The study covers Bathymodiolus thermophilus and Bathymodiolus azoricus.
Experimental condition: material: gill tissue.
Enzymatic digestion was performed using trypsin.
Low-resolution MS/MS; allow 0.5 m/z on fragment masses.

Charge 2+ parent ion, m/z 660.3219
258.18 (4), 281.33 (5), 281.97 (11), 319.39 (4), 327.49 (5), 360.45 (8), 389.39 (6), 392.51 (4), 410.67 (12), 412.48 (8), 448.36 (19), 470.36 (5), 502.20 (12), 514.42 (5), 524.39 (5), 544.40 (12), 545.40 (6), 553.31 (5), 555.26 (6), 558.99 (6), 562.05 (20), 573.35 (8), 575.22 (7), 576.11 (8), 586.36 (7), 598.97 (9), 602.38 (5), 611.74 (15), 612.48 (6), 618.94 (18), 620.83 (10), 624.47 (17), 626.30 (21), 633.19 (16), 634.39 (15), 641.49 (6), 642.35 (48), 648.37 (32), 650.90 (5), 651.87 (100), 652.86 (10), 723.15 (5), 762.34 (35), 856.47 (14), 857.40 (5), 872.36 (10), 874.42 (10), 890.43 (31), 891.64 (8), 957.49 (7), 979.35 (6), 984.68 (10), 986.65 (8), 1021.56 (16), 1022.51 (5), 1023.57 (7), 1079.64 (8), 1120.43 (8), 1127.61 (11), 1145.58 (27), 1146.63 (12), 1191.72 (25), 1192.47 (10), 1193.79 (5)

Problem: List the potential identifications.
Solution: KAVMQEANSADR [0.99]

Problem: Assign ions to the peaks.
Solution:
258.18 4 unknown
281.33 5 b(3)-H2O
281.97 11 unknown
319.39 4 unknown
327.49 5 unknown
360.45 8 unknown
389.39 6 unknown
392.51 4 unknown
410.67 12 unknown
412.48 8 unknown
448.36 19 y(4)
470.36 5 unknown
502.20 12 unknown
514.42 5 unknown
524.39 5 unknown
544.40 12 y(5)-H2O
545.40 6 unknown
553.31 5 unknown
555.26 6 unknown
558.99 6 unknown
562.05 20 y(5)
573.35 8 b(11)++
575.22 7 unknown
576.11 8 unknown
586.36 7 unknown
598.97 9 unknown
602.38 5 unknown
611.74 15 unknown
612.48 6 unknown
618.94 18 unknown
620.83 10 unknown
624.47 17 unknown
626.30 21 unknown
633.19 16 y(6)
634.39 15 unknown
641.49 6 unknown
642.35 48 unknown
648.37 32 unknown
650.90 5 unknown
651.87 100 unknown
652.86 10 unknown
723.15 5 unknown
762.34 35 y(7)
856.47 14 unknown
857.40 5 unknown
872.36 10 b(8) or y(8)-H2O
874.42 10 unknown
890.43 31 y(8)
891.64 8 unknown
957.49 7 unknown
979.35 6 unknown
984.68 10 unknown
986.65 8 unknown
1021.56 16 y(9)
1022.51 5 y(9) isotope
1023.57 7 unknown
1079.64 8 unknown
1120.43 8 y(10)
1127.61 11 b(11)-H2O
1145.58 27 b(11)
1146.63 12 b(11) isotope
1191.72 25 y(11)
1192.47 10 unknown
1193.79 5 unknown

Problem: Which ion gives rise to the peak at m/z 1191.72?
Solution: The peak at m/z 1191.72 belongs to y(11), i.e. the last 11 residues (AVMQEANSADR), charge 1+.

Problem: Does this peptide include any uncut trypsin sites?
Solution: 1, located after K1.

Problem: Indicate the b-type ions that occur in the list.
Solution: b11.